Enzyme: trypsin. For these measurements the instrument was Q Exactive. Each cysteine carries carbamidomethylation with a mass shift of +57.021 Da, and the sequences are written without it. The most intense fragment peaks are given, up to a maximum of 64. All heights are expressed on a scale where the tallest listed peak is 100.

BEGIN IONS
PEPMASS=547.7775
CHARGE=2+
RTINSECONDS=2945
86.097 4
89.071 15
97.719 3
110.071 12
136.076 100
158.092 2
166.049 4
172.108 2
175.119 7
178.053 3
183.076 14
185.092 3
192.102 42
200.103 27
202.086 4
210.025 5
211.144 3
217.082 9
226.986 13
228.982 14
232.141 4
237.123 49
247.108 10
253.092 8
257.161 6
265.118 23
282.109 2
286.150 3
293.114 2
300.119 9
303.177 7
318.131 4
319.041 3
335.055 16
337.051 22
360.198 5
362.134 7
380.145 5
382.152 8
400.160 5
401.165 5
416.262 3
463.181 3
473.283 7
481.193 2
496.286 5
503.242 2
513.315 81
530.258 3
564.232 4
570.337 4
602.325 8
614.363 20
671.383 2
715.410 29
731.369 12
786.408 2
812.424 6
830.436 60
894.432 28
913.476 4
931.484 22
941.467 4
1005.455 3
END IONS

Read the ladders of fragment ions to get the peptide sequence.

The precursor's neutral mass is 1093.540 Da, given m/z 547.7775 and charge 2+.

Beginning at water plus a proton (19.018), read the y ions from the C-terminus:
y1 175.119: +156.101 = R
y2 232.141: +57.022 = G
y3 303.177: +71.036 = A
y4 416.262: +113.085 = L/I
y5 513.315: +97.053 = P
y6 614.363: +101.048 = T
y7 715.410: +101.047 = T
y8 830.436: +115.026 = D
y9 931.484: +101.048 = T
Subtract the last y ion from the whole peptide (MH+): 163.06 = Y

From the N-terminus, the b series, with one proton (1.007) as its origin:
b2 265.118: +264.111 = a gap that fits T + Y (order open)
b3 380.145: +115.027 = D
b4 481.193: +101.048 = T

YTDTTPIAGR is the matched peptide, and its calculated mass is 1093.540 Da. The ladders do not distinguish L from I.

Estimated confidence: confident
Peaks accounted for: {"86.10": "immonium L/I", "136.08": "immonium Y", "158.09": "y1-NH3", "175.12": "y1", "211.14": "int PI", "217.08": "int TD", "232.14": "y2", "237.12": "a2", "247.11": "b2-H2O", "257.16": "y5^2", "265.12": "b2", "286.15": "y3-NH3", "300.12": "int TDT-H2O", "303.18": "y3", "318.13": "int TDT", "362.13": "b3-H2O", "380.15": "b3", "416.26": "y4", "463.18": "b4-H2O", "481.19": "b4", "496.29": "y5-NH3", "513.32": "y5", "564.23": "b5-H2O", "614.36": "y6", "715.41": "y7", "812.42": "y8-H2O", "830.44": "y8", "913.48": "y9-H2O", "931.48": "y9"}